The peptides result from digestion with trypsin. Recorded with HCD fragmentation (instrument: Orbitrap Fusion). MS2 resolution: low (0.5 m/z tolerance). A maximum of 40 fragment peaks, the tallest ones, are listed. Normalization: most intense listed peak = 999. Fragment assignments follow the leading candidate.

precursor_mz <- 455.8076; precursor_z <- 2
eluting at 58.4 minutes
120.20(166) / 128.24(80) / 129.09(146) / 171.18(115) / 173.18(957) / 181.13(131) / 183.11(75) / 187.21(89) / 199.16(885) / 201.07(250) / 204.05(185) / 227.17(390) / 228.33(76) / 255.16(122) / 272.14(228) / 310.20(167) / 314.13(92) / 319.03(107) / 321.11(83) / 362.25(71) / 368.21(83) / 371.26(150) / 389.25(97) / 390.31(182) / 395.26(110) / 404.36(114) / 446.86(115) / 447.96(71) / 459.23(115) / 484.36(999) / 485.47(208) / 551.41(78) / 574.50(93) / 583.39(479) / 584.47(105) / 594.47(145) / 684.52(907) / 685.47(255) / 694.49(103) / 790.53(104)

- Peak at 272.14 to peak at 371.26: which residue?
  The observed gap, 99.12, agrees with the residue mass of valine (V), 99.07.

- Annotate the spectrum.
  a2 199.16
b2 227.17
y2-NH3 255.16
y2 272.14
b3-H2O 310.20
y3 371.26
p-H2O 2+ 446.86
y4 484.36
y4 isotope 485.47
y5 583.39
y5 isotope 584.47
y6 684.52
y6 isotope 685.47

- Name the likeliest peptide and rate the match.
  LLTVIVPR
How sure: near certain, 99%

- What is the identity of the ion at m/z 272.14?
  Identity of m/z 272.14: y2 - the last 2 residues (PR), charge 1+.

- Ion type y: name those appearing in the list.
  y2, y3, y4, y5 and y6.

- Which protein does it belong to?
  3-deoxy-D-manno-octulosonic acid transferase (KEC54_16540, A0AAX3W9H7), residues 265 to 272 (shared; other genes: 2).